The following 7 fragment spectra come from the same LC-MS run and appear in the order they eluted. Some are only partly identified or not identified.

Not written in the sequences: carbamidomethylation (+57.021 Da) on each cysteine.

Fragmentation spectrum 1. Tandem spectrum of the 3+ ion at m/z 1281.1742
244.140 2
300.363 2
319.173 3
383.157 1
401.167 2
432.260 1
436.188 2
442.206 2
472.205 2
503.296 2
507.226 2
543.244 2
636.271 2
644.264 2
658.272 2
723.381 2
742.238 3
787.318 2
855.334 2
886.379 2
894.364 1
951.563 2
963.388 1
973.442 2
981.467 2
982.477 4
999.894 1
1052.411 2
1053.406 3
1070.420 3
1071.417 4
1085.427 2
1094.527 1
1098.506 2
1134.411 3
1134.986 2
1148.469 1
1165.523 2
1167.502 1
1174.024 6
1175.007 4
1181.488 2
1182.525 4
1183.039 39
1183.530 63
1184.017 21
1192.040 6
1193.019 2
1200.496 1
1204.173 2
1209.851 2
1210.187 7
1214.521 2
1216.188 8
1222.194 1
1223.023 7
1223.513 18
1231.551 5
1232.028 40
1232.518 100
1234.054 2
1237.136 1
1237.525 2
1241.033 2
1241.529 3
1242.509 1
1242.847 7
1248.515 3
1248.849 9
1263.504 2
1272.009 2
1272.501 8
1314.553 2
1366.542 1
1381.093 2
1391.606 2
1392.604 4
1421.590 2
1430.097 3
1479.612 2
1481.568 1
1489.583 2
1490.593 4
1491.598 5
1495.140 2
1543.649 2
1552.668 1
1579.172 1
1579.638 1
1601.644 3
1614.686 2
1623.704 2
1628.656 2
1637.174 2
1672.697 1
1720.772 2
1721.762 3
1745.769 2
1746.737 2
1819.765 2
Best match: SPSEAADEVCALEEKEPQKNESS[+79.9663]NAS[+79.9663]EEEACEK
Reliability: 35%
Other candidates: SPSEAADEVCALEEKEPQKNES[+79.9663]SNAS[+79.9663]EEEACEK (35%); SPSEAADEVCALEEKEPQKNES[+79.9663]S[+79.9663]NASEEEACEK (20%)
Positional isomers that this scan does not fully resolve.
Protein's organism: Homo sapiens
Annotated peaks under the best match: 436.188 [y3] | 507.226 [y4] | 636.271 [y5] | 383.157 [y6++] | 894.364 [y7] | 401.167 [b4] | 472.205 [b5] | 543.244 [b6] | 658.272 [b7] | 787.318 [b8] | 886.379 [b9] | 1745.769 [b16] | 963.388 [y8-H3PO4] | 1148.469 [y10-H3PO4] | 742.238 [y12-NH3++] | 999.894 [y17-H3PO4++] | 1543.649 [y26-H3PO4++] | 1098.506 [b20-NH3++] | 1248.515 [parent-H3PO4+++] | 1248.849 [parent-H3PO4+++ isotope]

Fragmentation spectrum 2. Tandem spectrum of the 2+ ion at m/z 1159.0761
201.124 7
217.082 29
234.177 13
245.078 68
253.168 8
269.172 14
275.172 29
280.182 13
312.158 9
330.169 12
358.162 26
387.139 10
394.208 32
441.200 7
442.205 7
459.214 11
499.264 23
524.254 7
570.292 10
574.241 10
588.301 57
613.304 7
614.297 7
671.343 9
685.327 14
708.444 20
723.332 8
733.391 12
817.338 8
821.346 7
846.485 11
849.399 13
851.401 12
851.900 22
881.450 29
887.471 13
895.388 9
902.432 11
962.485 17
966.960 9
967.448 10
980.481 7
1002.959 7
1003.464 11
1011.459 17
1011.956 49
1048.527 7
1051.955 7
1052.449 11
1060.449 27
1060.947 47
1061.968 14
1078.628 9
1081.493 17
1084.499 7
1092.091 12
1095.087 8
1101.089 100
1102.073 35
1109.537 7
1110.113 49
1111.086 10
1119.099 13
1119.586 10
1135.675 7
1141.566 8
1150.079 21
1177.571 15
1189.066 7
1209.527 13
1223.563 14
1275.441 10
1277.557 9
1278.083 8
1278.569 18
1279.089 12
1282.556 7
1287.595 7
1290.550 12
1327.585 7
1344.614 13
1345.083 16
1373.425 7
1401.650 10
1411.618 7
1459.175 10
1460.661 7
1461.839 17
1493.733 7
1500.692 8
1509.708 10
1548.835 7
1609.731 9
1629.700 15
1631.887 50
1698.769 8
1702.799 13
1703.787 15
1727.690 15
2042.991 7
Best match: IRPLEVPTTAGPASAST[+79.9663]PTDGAK
Reliability: 85%
Modified residues: phosphorylation on T17; Molecular formula: C96H162N27O37P; Error: +0.6 ppm; Explained intensity: 18%; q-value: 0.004; Protein's organism: Homo sapiens
Annotated peaks: 275.172 [y3] | 588.301 [y6] | 1411.618 [y15] | 1609.731 [y17] | 708.444 [b6] | 1078.628 [b10] | 1548.835 [b16] | 2042.991 [b20] | 201.124 [y2-NH3] | 570.292 [y6-H2O] | 671.343 [y7-H3PO4] | 1141.566 [y13-H3PO4] | 966.960 [y20-H2O++] | 967.448 [y20-NH3++] | 253.168 [b2-NH3] | 1631.887 [b17-H3PO4] | 1150.079 [parent-H2O++]

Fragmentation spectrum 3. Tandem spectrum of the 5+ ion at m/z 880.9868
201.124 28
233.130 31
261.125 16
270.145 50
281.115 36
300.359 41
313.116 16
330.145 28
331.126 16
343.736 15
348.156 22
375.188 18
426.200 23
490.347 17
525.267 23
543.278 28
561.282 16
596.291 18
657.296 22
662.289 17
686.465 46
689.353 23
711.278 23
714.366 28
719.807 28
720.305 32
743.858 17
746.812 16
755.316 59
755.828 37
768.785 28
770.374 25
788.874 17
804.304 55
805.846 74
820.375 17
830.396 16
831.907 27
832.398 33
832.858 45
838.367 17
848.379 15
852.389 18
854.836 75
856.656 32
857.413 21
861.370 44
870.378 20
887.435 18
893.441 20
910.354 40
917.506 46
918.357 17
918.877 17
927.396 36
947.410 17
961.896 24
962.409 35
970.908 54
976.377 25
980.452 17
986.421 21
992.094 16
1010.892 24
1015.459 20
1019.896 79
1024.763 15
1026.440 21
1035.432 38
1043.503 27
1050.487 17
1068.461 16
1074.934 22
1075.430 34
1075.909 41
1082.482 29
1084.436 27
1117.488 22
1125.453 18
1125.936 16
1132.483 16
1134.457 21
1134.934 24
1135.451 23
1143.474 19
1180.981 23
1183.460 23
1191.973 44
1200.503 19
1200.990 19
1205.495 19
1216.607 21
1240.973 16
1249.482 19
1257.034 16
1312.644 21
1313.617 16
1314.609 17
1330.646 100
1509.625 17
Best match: SSISSVLKDPDSNPYSLLDNTESDQTADTDASESHHS[+79.9663]TNR
Reliability: 60%
Other candidates: SSISSVLKDPDSNPYSLLDNTESDQTADTDASESHHST[+79.9663]NR (20%); SSISSVLKDPDSNPYSLLDNTESDQTADTDASES[+79.9663]HHSTNR (15%)
Positional isomers that this scan does not fully resolve.
Protein's organism: Homo sapiens
Annotated peaks under the best match: 918.357 [y7] | 711.278 [y12++] | 768.785 [y13++] | 804.304 [y14++] | 854.836 [y15++] | 918.877 [y16++] | 976.377 [y17++] | 1019.896 [y18++] | 1134.934 [y20++] | 1191.973 [y21++] | 1249.482 [y22++] | 1200.503 [y32+++] | 375.188 [b4] | 561.282 [b6] | 917.506 [b9] | 1216.607 [b12] | 1330.646 [b13] | 714.366 [b14++] | 596.291 [y5-H3PO4] | 820.375 [y7-H3PO4] | 662.289 [y12-H3PO4++] | 719.807 [y13-H3PO4++] | 1509.625 [y14-H3PO4] | 755.316 [y14-H3PO4++] | 805.846 [y15-H3PO4++] | 910.354 [y16-NH3++] | 927.396 [y17-H3PO4++] | 970.908 [y18-H3PO4++] | 1010.892 [y18-H2O++] | 1035.432 [y19-H3PO4++] | 1075.909 [y19-NH3++] | 1125.936 [y20-H2O++] | 1183.460 [y21-NH3++] | 1240.973 [y22-NH3++] | 1257.034 [y23-H3PO4++] | 270.145 [b3-H2O] | 543.278 [b6-H2O] | 1312.644 [b13-H2O] | 1313.617 [b13-NH3] | 830.396 [b16-H2O++] | 887.435 [b17-NH3++] | 201.124 [int(SI)] | 233.130 [int(PY-CO)] | 261.125 [int(PY)] | 313.116 [int(DNT-H2O)] | 330.145 [int(PYS-H2O)] | 331.126 [int(DNT)] | 348.156 [int(PYS)] | 689.353 [int(PYSLLD)] | 720.305 [y13-H3PO4++ isotope] | 1314.609 [b13-NH3 isotope]

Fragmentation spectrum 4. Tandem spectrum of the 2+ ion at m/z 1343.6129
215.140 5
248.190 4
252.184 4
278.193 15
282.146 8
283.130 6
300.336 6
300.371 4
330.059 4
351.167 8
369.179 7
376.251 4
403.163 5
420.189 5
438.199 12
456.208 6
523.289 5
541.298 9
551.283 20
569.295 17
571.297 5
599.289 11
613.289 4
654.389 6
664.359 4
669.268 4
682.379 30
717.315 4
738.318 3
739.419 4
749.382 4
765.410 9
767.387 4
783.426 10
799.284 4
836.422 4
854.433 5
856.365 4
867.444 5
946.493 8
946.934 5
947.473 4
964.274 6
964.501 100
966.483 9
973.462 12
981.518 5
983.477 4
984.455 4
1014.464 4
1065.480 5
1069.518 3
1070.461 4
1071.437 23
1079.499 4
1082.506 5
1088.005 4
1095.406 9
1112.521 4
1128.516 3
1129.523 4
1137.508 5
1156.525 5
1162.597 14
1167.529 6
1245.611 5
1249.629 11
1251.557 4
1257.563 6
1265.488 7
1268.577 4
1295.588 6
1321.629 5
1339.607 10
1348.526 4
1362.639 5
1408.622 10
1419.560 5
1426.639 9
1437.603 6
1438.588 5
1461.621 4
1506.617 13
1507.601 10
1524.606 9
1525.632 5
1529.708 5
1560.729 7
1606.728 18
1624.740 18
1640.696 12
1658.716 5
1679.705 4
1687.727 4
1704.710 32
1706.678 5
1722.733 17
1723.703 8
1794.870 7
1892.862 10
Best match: SNSS[+79.9663]GNLHM[+15.9949]AGLTASPTPPSSSIITY
Reliability: 35%
Other candidates: S[+79.9663]NSSGNLHM[+15.9949]AGLTASPTPPSSSIITY (30%); SNS[+79.9663]SGNLHM[+15.9949]AGLTASPTPPSSSIITY (25%)
Positional isomers that this scan does not fully resolve.
Protein's organism: Homo sapiens
Annotated peaks under the best match: 283.130 [y2] | 867.444 [y8] | 964.501 [y9] | 1162.597 [y11] | 1249.629 [y12] | 1095.406 [b10] | 1265.488 [b12] | 1437.603 [b14] | 1524.606 [b15] | 1722.733 [b17] | 946.493 [y9-H2O] | 1167.529 [b12-H3PO4] | 1268.577 [b13-H3PO4] | 1348.526 [b13-H2O] | 1339.607 [b14-H3PO4] | 1419.560 [b14-H2O] | 1426.639 [b15-H3PO4] | 1506.617 [b15-H2O] | 1507.601 [b15-NH3] | 1624.740 [b17-H3PO4] | 1658.716 [b17-CH4SO] | 1704.710 [b17-H2O] | 1137.508 [b23-NH3++] | 282.146 [int(PPS)] | 369.179 [int(PPSS)] | 456.208 [int(PPSSS)] | 569.295 [int(PPSSSI)]

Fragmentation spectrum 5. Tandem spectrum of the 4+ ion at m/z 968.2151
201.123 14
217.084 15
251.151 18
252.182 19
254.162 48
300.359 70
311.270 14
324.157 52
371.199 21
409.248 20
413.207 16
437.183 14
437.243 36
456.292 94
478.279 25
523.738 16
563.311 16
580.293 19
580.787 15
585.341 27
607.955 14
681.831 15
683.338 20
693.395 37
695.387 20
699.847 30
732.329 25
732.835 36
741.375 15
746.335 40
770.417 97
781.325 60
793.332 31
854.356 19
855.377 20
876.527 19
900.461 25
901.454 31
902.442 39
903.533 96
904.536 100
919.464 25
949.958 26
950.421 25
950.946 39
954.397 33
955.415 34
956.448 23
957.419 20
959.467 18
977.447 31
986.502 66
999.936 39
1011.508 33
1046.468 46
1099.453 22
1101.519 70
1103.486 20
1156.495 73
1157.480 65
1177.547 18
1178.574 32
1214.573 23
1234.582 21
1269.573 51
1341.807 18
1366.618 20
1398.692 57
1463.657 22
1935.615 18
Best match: RPSS[+79.9663]VGELASLGQELQAITTATT[+79.9663]PSLDSEGQEPALR
Reliability: 25%
Other candidates: RPS[+79.9663]SVGELASLGQELQAITTATT[+79.9663]PSLDSEGQEPALR (25%); RPSS[+79.9663]VGELASLGQELQAITT[+79.9663]ATTPSLDSEGQEPALR (5%); RPS[+79.9663]SVGELASLGQELQAITT[+79.9663]ATTPSLDSEGQEPALR (5%)
Positional isomers that this scan does not fully resolve.
Annotated peaks under the best match: 456.292 [y4] | 585.341 [y5] | 770.417 [y7] | 986.502 [y9] | 1101.519 [y10] | 1398.692 [y13] | 699.847 [y13++] | 254.162 [b2] | 793.332 [b7] | 977.447 [b9] | 1177.547 [b11] | 1234.582 [b12] | 681.831 [b13++] | 746.335 [b14++] | 902.442 [b17++] | 695.387 [y6-H2O] | 741.375 [y14-H3PO4++] | 1046.468 [b10-H2O] | 523.738 [b10-H2O++] | 949.958 [b18-H2O++] | 413.207 [int(PSLD)]

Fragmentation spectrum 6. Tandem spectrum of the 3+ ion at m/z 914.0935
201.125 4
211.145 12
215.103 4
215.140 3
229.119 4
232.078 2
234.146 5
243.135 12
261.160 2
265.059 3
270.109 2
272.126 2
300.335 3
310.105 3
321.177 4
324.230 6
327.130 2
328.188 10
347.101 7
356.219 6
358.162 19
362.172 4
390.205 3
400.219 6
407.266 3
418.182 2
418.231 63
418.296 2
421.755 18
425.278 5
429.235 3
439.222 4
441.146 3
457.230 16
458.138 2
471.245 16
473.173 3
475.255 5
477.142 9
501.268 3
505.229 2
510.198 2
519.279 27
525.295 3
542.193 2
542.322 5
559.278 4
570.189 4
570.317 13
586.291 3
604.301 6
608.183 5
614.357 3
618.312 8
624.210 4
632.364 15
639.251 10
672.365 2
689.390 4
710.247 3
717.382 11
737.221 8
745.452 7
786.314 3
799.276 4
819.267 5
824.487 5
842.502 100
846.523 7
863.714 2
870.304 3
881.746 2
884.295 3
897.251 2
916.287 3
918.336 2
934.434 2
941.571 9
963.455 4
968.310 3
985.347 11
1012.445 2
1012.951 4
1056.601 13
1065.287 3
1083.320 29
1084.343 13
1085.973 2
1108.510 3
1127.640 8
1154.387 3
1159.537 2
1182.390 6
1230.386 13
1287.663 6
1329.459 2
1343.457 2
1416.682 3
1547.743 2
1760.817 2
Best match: VDLELFPS[+79.9663]PDMECADVPLLTPSSK
Reliability: 99%
Modified residues: phosphorylation on S8; Molecular formula: C117H187N26O43PS2; Error: +5.9 ppm; Explained intensity: 70%; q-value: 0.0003; Protein's organism: Homo sapiens
Annotated peaks: 234.146 [y2] | 321.177 [y3] | 418.231 [y4] | 519.279 [y5] | 632.364 [y6] | 745.452 [y7] | 842.502 [y8] | 421.755 [y8++] | 941.571 [y9] | 1056.601 [y10] | 1127.640 [y11] | 1287.663 [y12] | 1547.743 [y14] | 1012.445 [y18++] | 1085.973 [y19++] | 215.103 [b2] | 328.188 [b3] | 457.230 [b4] | 570.317 [b5] | 717.382 [b6] | 400.219 [y4-H2O] | 501.268 [y5-H2O] | 614.357 [y6-H2O] | 824.487 [y8-H2O] | 963.455 [y18-H3PO4++] | 439.222 [b4-H2O] | 429.235 [a4] | 542.322 [a5] | 689.390 [a6] | 201.125 [int(DL-CO)] | 211.145 [int(PL)] | 215.140 [int(LT)] | 229.119 [int(DL)] | 232.078 [int(CA)] | 243.135 [int(LE)] | 261.160 [int(LF)] | 265.059 [int(PS[+79.9663])] | 272.126 [int(PSS)] | 324.230 [int(PLL)] | 347.101 [int(CAD)] | 356.219 [int(LEL)] | 358.162 [int(DLE)] | 390.205 [int(ELF)] | 425.278 [int(PLLT)] | 471.245 [int(DLEL)] | 473.173 [int(PDME)] | 477.142 [int(PS[+79.9663]PD)] | 608.183 [int(PS[+79.9663]PDM)] | 737.221 [int(PS[+79.9663]PDME)] | 1012.951 [y18++ isotope]

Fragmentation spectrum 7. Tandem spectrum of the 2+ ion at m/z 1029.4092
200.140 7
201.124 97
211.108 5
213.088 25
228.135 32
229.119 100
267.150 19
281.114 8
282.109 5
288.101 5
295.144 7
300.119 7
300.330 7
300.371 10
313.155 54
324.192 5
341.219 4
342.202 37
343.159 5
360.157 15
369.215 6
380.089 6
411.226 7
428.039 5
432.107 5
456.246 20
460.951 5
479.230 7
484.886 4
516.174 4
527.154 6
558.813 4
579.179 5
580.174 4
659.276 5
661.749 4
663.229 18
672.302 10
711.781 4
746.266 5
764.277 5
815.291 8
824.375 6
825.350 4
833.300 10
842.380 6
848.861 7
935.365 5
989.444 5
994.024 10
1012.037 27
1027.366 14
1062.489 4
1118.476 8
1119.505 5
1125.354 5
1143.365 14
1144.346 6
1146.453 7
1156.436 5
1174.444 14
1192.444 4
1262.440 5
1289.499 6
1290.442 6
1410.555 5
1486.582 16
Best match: DILNPDSSM[+15.9949]ETS[+79.9663]PDFFF
Reliability: 80%
Other candidates: DILNPDSSM[+15.9949]ET[+79.9663]SPDFFF (5%)
Positional isomers that this scan does not fully resolve.
Protein's organism: Homo sapiens
Annotated peaks under the best match: 313.155 [y2] | 672.302 [y5] | 229.119 [b2] | 342.202 [b3] | 456.246 [b4] | 1118.476 [b10] | 295.144 [y2-H2O] | 211.108 [b2-H2O] | 324.192 [b3-H2O] | 824.375 [b8-H2O] | 201.124 [a2] | 200.140 [int(LN-CO)] | 213.088 [int(PD)] | 228.135 [int(LN)] | 282.109 [int(PDS-H2O)] | 300.119 [int(PDS)] | 341.219 [int(ILN)] | 360.157 [int(PDF)] | 380.089 [int(S[+79.9663]PD)] | 527.154 [int(S[+79.9663]PDF)] | 663.229 [int(PDSSM[+15.9949]E)]

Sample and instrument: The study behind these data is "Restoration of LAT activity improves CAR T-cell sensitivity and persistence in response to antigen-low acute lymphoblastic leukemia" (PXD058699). The material is from Homo sapiens. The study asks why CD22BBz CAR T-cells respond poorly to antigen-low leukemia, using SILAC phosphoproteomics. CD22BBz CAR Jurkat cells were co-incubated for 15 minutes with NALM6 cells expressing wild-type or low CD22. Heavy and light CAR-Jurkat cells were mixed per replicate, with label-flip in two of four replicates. Peptides were produced with trypsin as the protease. Spectra from Q Exactive HF-X, fragmentation method HCD.